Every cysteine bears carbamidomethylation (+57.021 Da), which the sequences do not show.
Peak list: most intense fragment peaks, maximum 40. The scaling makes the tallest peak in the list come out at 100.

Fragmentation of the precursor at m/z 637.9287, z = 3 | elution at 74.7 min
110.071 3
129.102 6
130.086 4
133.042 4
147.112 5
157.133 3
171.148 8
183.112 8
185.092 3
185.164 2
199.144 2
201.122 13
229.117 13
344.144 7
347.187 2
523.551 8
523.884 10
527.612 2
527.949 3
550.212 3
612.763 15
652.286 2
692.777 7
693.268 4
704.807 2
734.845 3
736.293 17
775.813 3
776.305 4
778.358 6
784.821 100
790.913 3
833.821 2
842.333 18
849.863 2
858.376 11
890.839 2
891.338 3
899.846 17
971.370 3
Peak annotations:
- 971.370: y7
- 612.763: y9^2+ +PR
- 692.777: y10^2+ +C
- 736.293: y11^2+ +S
- 784.821: y12^2+ +P
- 523.551: y12^3+
- 842.333: y13^2+ +D
- 899.846: y14^2+ +D
- 229.117: b2 +LD
- 344.144: b3 +D
- 775.813: y12-18^2+
- 776.305: y12-17^2+
- 833.821: y13-17^2+
- 890.839: y14-18^2+
- 891.338: y14-17^2+
- 201.122: a2
- 185.092: int PS
- 133.042: immonium C(cam)
- 523.884: y12^3+ isotope
Match: LDDPSCPRPECYRSC
Confidence: firm
Alternatives: none close
PTMs: only the fixed ones; Formula: C76H118N24O28S3; Monoisotopic mass: 1910.7710 Da; Error: -3.5 ppm; Backbone bonds with an ion: 7 of 14; Order not fixed by the main ion series: P7-R8, P9-C15

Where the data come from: The sample was prepared from Homo sapiens. Sample details: material: colorectal tissue, microdissected cells (FFPE); clinical group: normal mucosa. Fragmentation was carried out by HCD.